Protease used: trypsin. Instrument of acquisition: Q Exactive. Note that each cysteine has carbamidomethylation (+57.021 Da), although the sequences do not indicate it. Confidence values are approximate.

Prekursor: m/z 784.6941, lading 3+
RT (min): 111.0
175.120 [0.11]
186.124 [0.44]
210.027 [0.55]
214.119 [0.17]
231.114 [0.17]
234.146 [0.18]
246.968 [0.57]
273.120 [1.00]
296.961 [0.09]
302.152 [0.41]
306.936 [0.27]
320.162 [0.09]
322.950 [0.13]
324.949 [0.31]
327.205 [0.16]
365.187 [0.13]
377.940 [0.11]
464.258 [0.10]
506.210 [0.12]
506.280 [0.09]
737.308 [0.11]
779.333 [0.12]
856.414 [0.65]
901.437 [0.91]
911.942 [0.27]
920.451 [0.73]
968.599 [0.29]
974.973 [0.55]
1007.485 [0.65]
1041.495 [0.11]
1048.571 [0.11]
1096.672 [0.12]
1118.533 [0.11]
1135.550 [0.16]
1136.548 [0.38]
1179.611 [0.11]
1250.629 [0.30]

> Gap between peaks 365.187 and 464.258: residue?
For a gap of 99.071, the match is valine (V), with residue mass 99.068.

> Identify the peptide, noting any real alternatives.
TGNMFGTETYAMKPDIMVMSK
Estimated probability: 0.99

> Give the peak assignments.
234.146: y2, 273.120: b3, 365.187: y3, 464.258: y4, 901.437: y16(2+), 920.451: y8, 974.973: y17(2+), 1048.571: y9, 1179.611: y10, 1250.629: y11

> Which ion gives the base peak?
m/z 273.120 = b3; the first 3 residues (TGN), charge 1+.